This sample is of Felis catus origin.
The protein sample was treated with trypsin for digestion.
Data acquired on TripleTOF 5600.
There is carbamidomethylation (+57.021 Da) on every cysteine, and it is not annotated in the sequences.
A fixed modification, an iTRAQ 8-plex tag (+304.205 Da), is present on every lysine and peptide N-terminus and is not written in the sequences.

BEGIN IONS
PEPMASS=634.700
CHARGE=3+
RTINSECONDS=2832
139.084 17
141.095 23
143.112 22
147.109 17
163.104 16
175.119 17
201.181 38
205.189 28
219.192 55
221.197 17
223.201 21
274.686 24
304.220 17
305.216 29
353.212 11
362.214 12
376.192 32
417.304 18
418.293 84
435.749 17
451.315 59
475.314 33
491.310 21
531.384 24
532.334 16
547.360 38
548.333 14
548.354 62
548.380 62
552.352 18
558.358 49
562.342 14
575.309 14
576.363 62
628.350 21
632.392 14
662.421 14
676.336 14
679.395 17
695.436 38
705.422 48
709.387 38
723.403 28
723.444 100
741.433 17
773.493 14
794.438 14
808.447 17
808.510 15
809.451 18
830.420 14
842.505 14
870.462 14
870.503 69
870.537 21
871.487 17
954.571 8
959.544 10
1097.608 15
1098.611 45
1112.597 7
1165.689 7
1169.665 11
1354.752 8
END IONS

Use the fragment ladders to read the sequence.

A neutral mass of 1901.078 Da follows from the precursor at m/z 634.700 with charge 3+.

With water plus a proton (19.018) as the starting point, the y ladder from the C-terminus reads:
y1 451.315: +432.297 = K(+304.21)
y2 548.380: +97.065 = P
y3 662.421: +114.041 = N
From the last y ion to the intact peptide (MH+): 1239.66 = a gap (residues unknown)

In the b series, reading runs from the N-terminus and begins at a proton (1.007):
b1 418.293: +417.286 = L/I with the terminal +304.21
b2 475.314: +57.021 = G
b3 576.363: +101.049 = T
b4 723.444: +147.081 = F
b5 870.503: +147.059 = F
b7 1098.611: +228.108 = a gap, perhaps D + L/I, or E + V, or M + P
b8 1169.665: +71.054 = A
b10 1354.752: +185.087 = a gap, perhaps A + N, or G + Q
From: last b ion; to: whole peptide (MH+ - H2O); difference: 529.32 = a gap (residues unknown)

Across the two ladders, b 1169.665 to the complement of y 662.421: 71.01 = A

That gives LGTFF{228.108}AANPK; these steps do not settle the rest. L stands for leucine or isoleucine, which have the same mass.

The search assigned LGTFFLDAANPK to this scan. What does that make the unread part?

228.108 = LD (calculated 228.111)
Peptide mass: 1901.087 Da (calculated).

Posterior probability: 99%
Assignments: 723.444 = b4, 418.293 = b1, 870.503 = b5, 548.380 = y2, 576.363 = b3, 451.315 = y1, 558.358 = b3-H2O, 705.422 = b4-H2O, 1098.611 = b7, 695.436 = a4, 475.314 = b2, 274.686 = y2(2+), 662.421 = y3, 842.505 = a5, 1169.665 = b8, 1354.752 = b10